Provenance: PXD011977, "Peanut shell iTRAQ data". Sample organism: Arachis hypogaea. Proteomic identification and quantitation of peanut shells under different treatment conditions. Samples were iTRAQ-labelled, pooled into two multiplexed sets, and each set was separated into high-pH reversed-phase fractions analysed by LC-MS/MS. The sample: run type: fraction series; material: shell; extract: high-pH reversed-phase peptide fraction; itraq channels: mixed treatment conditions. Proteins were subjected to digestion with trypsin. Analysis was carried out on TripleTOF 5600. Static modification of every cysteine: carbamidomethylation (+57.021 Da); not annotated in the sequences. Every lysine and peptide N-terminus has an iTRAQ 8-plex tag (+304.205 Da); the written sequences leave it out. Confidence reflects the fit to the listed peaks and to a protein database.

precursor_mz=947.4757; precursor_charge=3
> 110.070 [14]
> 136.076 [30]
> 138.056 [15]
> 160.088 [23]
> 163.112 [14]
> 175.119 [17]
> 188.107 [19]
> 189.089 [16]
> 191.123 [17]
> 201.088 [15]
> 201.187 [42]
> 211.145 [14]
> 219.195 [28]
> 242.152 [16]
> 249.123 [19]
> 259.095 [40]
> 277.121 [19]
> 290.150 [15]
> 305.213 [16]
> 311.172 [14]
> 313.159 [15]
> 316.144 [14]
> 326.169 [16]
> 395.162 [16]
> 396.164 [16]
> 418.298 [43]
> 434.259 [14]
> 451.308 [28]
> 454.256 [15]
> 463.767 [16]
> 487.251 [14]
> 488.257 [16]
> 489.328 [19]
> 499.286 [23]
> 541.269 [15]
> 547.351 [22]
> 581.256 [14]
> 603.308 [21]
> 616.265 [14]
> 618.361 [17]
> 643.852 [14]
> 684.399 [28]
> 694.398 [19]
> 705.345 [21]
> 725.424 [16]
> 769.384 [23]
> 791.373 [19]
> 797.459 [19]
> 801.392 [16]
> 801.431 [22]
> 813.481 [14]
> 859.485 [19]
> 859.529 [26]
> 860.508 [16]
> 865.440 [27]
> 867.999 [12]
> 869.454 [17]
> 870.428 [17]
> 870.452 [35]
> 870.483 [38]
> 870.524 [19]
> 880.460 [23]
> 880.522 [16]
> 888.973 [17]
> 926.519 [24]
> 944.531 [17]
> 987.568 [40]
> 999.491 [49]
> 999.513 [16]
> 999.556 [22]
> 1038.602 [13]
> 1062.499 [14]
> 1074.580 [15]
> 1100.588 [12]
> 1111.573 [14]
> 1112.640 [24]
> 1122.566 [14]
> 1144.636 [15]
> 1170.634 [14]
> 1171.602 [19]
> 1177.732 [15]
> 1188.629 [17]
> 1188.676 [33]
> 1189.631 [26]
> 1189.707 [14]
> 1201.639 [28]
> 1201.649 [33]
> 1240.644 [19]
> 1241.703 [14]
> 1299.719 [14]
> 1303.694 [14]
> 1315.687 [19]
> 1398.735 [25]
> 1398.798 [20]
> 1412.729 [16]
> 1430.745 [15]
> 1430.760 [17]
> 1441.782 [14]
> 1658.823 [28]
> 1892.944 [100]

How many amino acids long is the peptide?
A total of 24 residues.

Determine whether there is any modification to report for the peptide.
Negative.

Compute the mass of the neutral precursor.
2839.405 Da, calculated as (m/z − 1.00728) × 3.

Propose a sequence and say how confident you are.
  LEHLEAFGIDGNGALEGPIEEVAR | near certain

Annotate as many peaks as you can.
immonium H = 110.070, y1 = 175.119, tag ion = 305.213, b1 = 418.298, b5²⁺ = 463.767, b6²⁺ = 499.286, b2 = 547.351, y5 = 603.308, b3 = 684.399, y8 = 870.483, b5 = 926.519, y9 = 999.513, b7 = 1144.636, b8 = 1201.649, y12 = 1240.644

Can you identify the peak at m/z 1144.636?
The ion at m/z 1144.636 is b7, corresponding to the first 7 residues (LEHLEAF), charge 1+.

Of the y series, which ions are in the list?
y1, y5, y8, y9 and y12.

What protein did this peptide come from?
5'-nucleotidase domain-containing protein (Ahy_A01g000554, A0A445EKR7), residues 98 to 121.